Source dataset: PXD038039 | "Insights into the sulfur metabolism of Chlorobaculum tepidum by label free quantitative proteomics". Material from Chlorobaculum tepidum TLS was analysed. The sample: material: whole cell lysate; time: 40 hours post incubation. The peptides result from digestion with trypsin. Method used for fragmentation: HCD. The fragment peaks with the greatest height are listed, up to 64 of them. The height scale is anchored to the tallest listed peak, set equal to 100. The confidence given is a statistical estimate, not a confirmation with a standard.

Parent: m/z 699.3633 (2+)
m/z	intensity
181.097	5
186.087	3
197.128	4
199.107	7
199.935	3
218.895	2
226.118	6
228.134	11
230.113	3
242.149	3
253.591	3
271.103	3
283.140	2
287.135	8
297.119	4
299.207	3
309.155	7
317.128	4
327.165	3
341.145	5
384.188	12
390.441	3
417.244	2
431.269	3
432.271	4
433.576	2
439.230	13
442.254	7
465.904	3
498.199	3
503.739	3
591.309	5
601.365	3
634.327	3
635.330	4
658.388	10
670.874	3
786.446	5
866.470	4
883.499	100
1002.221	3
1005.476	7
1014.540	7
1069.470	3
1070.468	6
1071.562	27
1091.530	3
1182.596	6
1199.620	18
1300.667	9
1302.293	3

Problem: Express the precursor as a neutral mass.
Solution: 1396.712 Da, found by subtracting 1.00728 from the m/z and multiplying the difference by 2.

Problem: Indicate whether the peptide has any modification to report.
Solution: None.

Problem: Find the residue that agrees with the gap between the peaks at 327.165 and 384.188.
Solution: gap=57.023; residue=glycine (G); residue mass=57.021

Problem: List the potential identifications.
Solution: {"PTQGMPQGAIIER": 0.99}

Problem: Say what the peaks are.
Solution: 417.244 is y3+ | 601.365 is y5+ | 658.388 is y6+ | 786.446 is y7+ | 883.499 is y8+ | 442.254 is y8++ | 1014.540 is y9+ | 1071.562 is y10+ | 1199.620 is y11+ | 1300.667 is y12+ | 199.107 is b2+ | 327.165 is b3+ | 384.188 is b4+ | 287.135 is y2-NH3+ | 866.470 is y8-NH3+ | 1182.596 is y11-NH3+ | 591.309 is y11-H2O++ | 181.097 is b2-H2O+ | 309.155 is b3-H2O+ | 498.199 is b5-NH3+ | 186.087 is int(QG) | 226.118 is int(PQ) | 230.113 is int(TQ) | 242.149 is int(GAI) | 283.140 is int(PQG) | 317.128 is int(QGM)

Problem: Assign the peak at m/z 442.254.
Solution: You are looking at y8++ at m/z 442.254, which corresponds to the last 8 residues (PQGAIIER), charge 2+.

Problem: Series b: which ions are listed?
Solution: b2, b3 and b4.

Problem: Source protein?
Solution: Large ribosomal subunit protein uL24 (rplX, Q8KAI3), residues 56 to 68.

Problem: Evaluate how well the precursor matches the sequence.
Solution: A theoretical m/z of 699.3639 puts the error at -0.9 ppm.